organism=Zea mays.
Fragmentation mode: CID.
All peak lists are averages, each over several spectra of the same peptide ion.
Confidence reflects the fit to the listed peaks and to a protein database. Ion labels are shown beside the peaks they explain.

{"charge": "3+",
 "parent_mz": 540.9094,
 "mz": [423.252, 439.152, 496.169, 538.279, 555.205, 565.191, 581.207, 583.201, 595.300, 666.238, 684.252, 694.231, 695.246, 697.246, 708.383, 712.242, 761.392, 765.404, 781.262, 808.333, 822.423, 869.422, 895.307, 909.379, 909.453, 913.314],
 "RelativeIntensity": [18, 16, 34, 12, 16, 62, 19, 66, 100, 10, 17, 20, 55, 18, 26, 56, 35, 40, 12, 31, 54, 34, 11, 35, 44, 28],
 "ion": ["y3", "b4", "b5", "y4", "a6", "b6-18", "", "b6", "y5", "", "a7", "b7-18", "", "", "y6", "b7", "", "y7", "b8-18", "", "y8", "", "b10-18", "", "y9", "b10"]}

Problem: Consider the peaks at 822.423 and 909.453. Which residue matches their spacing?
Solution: A residue mass of 87.032, that of serine (S), matches the observed gap of 87.030.

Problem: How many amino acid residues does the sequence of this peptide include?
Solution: The peptide is 16 residues long.

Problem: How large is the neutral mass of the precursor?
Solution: 1619.706 Da = 3 × (m/z − 1.00728).

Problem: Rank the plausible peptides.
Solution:
1) HGEDGSESGGIGDYLK | very strong